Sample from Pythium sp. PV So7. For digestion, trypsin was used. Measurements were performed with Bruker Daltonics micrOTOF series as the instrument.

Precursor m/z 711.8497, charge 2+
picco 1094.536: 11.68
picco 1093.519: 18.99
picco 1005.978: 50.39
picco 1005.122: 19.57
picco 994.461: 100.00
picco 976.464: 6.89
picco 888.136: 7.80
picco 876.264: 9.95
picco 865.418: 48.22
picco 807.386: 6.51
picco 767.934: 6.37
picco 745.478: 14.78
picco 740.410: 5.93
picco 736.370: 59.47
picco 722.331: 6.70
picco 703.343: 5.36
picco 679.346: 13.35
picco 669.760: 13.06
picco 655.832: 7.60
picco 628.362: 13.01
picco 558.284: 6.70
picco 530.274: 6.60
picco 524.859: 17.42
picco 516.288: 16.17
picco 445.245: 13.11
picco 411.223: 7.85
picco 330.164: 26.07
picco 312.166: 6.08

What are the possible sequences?
DLTVEEGYAAAQR
Posterior probability: 99%
Close rivals: -

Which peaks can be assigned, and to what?
994.46 y9; 736.37 y7; 865.42 y8; 330.16 b3; 1093.52 y10; 516.29 y5; 679.35 y6; 445.25 y4; 411.22 b4-H2O; 976.46 y9-H2O; 558.28 b5; 703.34 parent-NH3++

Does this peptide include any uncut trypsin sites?
Zero.

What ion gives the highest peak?
m/z 994.461 is identified as y9, representing the last 9 residues (EEGYAAAQR), charge 1+.

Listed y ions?
y4, y5, y6, y7, y8, y9 and y10.